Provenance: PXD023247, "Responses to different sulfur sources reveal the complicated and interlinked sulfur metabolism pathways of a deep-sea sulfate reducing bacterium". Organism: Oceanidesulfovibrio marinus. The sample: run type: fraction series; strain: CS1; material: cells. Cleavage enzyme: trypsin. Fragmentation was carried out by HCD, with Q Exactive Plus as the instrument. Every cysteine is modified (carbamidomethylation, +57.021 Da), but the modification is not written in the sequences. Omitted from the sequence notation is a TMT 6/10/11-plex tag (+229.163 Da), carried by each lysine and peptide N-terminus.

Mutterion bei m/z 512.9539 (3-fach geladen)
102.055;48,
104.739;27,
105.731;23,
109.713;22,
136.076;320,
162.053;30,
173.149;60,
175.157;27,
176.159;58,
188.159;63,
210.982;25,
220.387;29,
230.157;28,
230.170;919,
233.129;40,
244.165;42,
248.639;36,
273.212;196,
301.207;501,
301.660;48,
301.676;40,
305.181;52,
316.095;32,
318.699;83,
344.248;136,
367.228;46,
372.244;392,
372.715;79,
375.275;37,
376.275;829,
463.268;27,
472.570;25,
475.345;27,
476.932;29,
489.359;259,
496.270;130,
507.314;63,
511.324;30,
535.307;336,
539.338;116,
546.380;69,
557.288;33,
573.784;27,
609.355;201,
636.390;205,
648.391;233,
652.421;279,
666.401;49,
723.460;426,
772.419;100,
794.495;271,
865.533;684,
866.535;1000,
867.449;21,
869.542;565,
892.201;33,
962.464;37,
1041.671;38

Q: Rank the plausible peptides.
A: HELYEPYK
Confidence: very high, 99%

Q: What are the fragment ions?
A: 376.275 [y1], 539.338 [y2], 636.390 [y3], 318.699 [y3++], 367.228 [b1], 496.270 [b2], 248.639 [b2++], 609.355 [b3], 305.181 [b3++], 772.419 [b4], 102.055 [immonium E], 136.076 [immonium Y], 230.170 [tag ion]

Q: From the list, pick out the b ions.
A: b1, b2, b3 and b4.

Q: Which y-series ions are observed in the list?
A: y1, y2 and y3.